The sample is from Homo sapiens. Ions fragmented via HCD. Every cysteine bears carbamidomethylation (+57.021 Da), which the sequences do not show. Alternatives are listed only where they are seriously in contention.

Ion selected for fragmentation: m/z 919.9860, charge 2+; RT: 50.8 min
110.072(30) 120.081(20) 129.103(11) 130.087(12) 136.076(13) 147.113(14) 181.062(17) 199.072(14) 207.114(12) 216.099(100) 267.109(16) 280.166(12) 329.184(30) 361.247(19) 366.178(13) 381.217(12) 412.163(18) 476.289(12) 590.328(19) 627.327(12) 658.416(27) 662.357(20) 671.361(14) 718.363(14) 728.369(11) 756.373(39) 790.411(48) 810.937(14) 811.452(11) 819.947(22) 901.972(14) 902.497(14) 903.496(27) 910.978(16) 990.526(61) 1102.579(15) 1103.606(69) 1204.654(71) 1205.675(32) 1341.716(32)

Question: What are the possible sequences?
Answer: EAPSLHTLSLAENSLTR
How sure: almost certain

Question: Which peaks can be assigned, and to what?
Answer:
* 476.289 = y(4)
* 590.328 = y(5)
* 790.411 = y(7)
* 903.496 = y(8)
* 990.526 = y(9)
* 1103.606 = y(10)
* 1204.654 = y(11)
* 1341.716 = y(12)
* 671.361 = y(12)++
* 819.947 = y(15)++
* 662.357 = y(12)-H2O++
* 810.937 = y(15)-H2O++
* 910.978 = precursor-H2O++
* 110.072 = Imm-H

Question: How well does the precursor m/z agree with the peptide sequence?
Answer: The calculated value is m/z 919.9840, and the resulting error is +2.2 ppm.